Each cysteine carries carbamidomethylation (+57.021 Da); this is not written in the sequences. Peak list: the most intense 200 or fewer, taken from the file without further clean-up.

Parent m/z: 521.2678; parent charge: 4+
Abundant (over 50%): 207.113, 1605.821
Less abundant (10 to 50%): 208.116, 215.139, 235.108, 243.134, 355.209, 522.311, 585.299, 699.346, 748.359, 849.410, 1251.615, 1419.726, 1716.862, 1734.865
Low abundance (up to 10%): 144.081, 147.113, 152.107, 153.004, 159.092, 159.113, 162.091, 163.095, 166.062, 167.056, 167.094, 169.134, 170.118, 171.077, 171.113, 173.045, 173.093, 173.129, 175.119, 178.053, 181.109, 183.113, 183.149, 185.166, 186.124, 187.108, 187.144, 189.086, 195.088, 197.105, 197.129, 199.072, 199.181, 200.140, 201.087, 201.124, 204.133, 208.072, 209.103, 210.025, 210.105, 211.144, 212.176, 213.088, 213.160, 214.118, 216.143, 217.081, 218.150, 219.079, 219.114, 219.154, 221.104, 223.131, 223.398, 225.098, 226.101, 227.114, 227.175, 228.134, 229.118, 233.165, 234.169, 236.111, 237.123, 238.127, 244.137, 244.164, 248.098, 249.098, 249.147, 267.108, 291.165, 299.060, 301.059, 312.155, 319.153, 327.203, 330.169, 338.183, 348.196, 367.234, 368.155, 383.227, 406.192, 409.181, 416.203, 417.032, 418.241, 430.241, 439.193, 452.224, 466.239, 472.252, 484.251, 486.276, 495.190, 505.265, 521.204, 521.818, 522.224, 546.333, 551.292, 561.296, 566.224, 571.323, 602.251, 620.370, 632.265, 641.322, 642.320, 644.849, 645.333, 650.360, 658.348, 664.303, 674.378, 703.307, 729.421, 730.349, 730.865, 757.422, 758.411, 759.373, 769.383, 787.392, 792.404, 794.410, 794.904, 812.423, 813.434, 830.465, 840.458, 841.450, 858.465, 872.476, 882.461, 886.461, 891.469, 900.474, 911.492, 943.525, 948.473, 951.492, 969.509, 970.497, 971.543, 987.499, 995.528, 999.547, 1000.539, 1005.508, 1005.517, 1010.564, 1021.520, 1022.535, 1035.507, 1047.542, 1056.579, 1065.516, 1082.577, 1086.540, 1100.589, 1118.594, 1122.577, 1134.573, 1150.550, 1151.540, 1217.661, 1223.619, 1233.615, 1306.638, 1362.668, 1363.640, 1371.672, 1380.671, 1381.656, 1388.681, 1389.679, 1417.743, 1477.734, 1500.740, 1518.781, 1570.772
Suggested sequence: SFLESVIRDSVTYTEHAK
Posterior probability: 0.99
Modified residues: none
Theoretical neutral mass: 2081.0429 Da
Share of listed intensity explained: 59%
Cleavages seen: 15 of 17
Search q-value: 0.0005
Source protein: Histone H4 (HHF1, P02309)
Protein's organism: Saccharomyces cerevisiae
Order taken from the database: S1-F2, R8-D9
Ions assigned: 147.113 (y1), 218.150 (y2), 355.209 (y3), 484.251 (y4), 162.091 (y4 3+), 585.299 (y5), 748.359 (y6), 849.410 (y7), 948.473 (y8), 1035.507 (y9), 1306.638 (y11), 1419.726 (y12), 1518.781 (y13), 1605.821 (y14), 1734.865 (y15), 235.108 (b2), 348.196 (b3), 1047.542 (b9), 1134.573 (b10), 200.140 (y2-H2O), 201.124 (y2-NH3), 338.183 (y3-NH3), 466.239 (y4-H2O), 730.349 (y6-H2O), 416.203 (y7-H2O 2+), 794.410 (y14-H2O 2+), 1716.862 (y15-H2O), 758.411 (b7-H2O), 207.113 (a2), 159.113 (internal SV-CO), 181.109 (internal HA-CO), 185.166 (internal VI-CO), 187.108 (internal SV), 189.086 (internal ES-CO), 199.072 (internal ES-H2O), 209.103 (internal HA), 213.160 (internal VI), 215.139 (internal LE-CO), 217.081 (internal ES), 243.134 (internal LE), 249.098 (internal EH-H2O), 267.108 (internal EH), 368.155 (internal TEH), 439.193 (internal TEHA), 472.252 (internal IRDS), 208.116 (a2 isotope), 210.105 (internal HA isotope), 216.143 (internal LE-CO isotope), 219.154 (y2 isotope), 236.111 (b2 isotope), 244.137 (internal LE isotope)

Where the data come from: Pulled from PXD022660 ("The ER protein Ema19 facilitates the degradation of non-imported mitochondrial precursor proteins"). The study covers Chlamydomonas reinhardtii and Saccharomyces cerevisiae. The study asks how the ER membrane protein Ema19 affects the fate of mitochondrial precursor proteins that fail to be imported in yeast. Experimental condition: material: cell lysate; medium: full medium with 2% glucose; extract: GFP-Trap co-immunoprecipitation, on-bead tryptic digest. Proteins were proteolysed with trypsin. Instrument: Q Exactive HF. Note that fragments of known charge are reported as if singly charged.